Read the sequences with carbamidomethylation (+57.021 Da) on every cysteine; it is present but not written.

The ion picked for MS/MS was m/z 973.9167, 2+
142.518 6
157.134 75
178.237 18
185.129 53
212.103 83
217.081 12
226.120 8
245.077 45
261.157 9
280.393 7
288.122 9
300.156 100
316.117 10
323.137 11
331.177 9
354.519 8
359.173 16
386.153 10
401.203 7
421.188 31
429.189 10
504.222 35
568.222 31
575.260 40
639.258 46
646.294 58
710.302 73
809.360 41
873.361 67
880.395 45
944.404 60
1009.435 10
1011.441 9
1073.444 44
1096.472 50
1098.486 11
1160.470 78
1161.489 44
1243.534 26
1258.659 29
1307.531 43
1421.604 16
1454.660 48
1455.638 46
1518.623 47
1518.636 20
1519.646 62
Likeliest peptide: AIDEPNFSEAYAAM(ox)CNK 99%
Precursor mass error: +0.1 ppm
Explained intensity: 69%
Bond coverage: 14 of 16
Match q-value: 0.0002
Protein match: Eukaryotic translation initiation factor 4 gamma 3 isoform X1 (LOC113495640, A0A7E5VPR5)
Taxon: Trichoplusia ni
Annotation: 300.156 b3, 212.103 int(PN), 1160.470 y10, 157.134 a2, 710.302 y6, 873.361 y7, 944.404 y8, 185.129 b2, 1096.472 y10-CH4SO, 639.258 y5, 245.077 int(DE), 880.395 y8-CH4SO, 1073.444 y9, 1307.531 y11, 809.360 y7-CH4SO, 575.260 y5-CH4SO, 504.222 y4-CH4SO, 421.188 y3, 568.222 y4, 1518.636 y13, 1421.604 y12, 359.173 int(PNF), 217.081 int(SE), 261.157 y2, 288.122 int(SEA)

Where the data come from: Species in the dataset: Spodoptera frugiperda and Trichoplusia ni. Conditions of this sample: strain: High Five; material: cells; extract: tryptic peptides, high pH reversed-phase prefractionated; method: MaxQuant Andromeda peak list, HCD FTMS. The peptides come from proteins digested with trypsin. Note that fragments of known charge are reported as if singly charged.